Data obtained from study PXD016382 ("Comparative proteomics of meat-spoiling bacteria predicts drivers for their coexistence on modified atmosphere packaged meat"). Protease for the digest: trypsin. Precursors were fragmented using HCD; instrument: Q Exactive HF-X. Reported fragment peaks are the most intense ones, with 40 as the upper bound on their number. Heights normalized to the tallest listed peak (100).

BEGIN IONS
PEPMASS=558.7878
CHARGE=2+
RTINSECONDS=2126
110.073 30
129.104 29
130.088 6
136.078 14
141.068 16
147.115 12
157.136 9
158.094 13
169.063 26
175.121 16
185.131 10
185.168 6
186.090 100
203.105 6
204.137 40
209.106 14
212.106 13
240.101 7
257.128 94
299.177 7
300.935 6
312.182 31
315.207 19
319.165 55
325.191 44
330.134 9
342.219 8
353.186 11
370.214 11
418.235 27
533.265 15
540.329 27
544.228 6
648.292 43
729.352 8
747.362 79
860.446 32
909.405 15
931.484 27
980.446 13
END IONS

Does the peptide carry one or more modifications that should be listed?
Yes, it carries deamidation on N9.

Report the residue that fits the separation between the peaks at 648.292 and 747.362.
Here the gap is 99.070, a match for valine (V) with its residue mass of 99.068.

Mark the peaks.
ion	m/z
y1 +K	147.12
y2 +G	204.14
y3 +N(deam)	319.17
y4 +V	418.24
y5 +D	533.27
y6 +D	648.29
y7 +V	747.36
y8 +L	860.45
y9 +A	931.48
b2 +AN	186.09
b3 +A	257.13
b4 +L	370.21
y1-H2O	129.10
y1-NH3	130.09
y7-H2O	729.35
b2-NH3	169.06
b3-NH3	240.10
b4-NH3	353.19
a2	158.09
a4	342.22
internal-AL-CO	157.14
internal-AL	185.13
internal-NAL	299.18
internal-VDD	330.13

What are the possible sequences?
ANALVDDVN(deam)GK, probability 99%

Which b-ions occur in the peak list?
b2, b3 and b4.

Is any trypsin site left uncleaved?
It has none.

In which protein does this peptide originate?
DUF948 domain-containing protein (RAK27_06810, A0AAW9JXK2, Carnobacterium maltaromaticum), residues 68 to 78.